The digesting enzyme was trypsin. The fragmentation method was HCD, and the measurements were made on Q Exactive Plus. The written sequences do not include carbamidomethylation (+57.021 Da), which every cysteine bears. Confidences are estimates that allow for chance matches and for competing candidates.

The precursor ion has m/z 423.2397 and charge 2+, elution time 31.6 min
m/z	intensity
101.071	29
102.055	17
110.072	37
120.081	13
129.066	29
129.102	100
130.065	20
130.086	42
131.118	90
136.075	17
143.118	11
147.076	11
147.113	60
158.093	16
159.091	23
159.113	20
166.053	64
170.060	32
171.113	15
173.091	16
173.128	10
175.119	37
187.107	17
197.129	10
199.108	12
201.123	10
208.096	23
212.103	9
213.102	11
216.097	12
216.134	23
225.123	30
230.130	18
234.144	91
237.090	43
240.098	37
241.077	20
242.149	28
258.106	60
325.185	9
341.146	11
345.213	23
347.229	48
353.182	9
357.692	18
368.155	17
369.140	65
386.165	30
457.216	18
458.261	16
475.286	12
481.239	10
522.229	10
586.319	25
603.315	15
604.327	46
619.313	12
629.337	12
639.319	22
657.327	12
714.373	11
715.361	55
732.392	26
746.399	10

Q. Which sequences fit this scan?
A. LQEQISK (very strong, 99%)

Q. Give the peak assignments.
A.
129.102	y1-H2O
234.144	y2
147.113	y1
715.361	y6-NH3
347.229	y3
604.327	y5
130.086	y1-NH3
225.123	b2-NH3
386.165	int QEQ
101.071	Imm-Q
242.149	b2
732.392	y6
586.319	y5-H2O
216.134	y2-H2O
357.692	y6-H2O(2+)
102.055	Imm-E
368.155	int QEQ-H2O
458.261	y4-NH3
475.286	y4
714.373	y6-H2O
481.239	b4-H2O
353.182	b3-H2O